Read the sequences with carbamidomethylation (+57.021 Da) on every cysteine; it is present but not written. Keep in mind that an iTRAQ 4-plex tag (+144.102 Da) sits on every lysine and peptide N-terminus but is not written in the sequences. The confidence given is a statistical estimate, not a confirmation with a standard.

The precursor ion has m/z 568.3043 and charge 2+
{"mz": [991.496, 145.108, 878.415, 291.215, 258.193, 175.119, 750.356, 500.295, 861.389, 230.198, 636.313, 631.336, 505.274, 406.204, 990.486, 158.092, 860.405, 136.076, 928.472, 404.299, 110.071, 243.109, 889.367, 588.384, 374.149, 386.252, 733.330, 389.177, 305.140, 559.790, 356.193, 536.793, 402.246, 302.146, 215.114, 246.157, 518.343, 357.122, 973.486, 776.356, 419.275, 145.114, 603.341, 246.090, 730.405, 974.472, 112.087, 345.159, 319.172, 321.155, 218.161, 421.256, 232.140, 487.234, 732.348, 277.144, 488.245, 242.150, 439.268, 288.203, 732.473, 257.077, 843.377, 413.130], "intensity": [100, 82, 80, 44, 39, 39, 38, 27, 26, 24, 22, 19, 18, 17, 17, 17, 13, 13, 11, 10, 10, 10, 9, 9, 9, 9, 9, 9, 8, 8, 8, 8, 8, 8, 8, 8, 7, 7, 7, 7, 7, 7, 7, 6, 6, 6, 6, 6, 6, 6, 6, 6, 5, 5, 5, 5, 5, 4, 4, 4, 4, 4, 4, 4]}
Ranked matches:
1. IQNMVSSGR: very high, 99%
Mods: only the fixed ones; Chemical formula: C43[13C]3H82N15[15N]O15S; Error: +0.3 ppm; Share of listed intensity explained: 61%; Cleavages seen: 8 of 8; Taxon: Mus musculus; Residues whose order the peaks leave open: none
Interpreted peaks: 112.087 = R-NH3 immonium, 145.108 = intact tag, 158.092 = y1-NH3, 175.119 = y1, 215.114 = y2-NH3, 230.198 = a1, 232.140 = y2, 243.109 = int QN, 246.090 = int NM, 258.193 = b1, 302.146 = y3-NH3, 319.172 = y3, 345.159 = int NMV, 374.149 = int QNM, 386.252 = b2, 389.177 = y4-NH3, 406.204 = y4, 488.245 = y5-NH3, 500.295 = b3, 505.274 = y5, 559.790 = prec-NH3^2, 603.341 = a4, 631.336 = b4, 636.313 = y6, 730.405 = b5, 732.348 = y7-H2O, 733.330 = y7-NH3, 750.356 = y7, 860.405 = y8-H2O, 861.389 = y8-NH3, 878.415 = y8

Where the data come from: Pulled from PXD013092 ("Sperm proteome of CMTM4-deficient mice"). Species sampled: Mus musculus. Conditions of this sample: material: sperm; itraq mix: Cmtm4 knockout and wild type. The digest was prepared with trypsin. These spectra were measured on Q Exactive.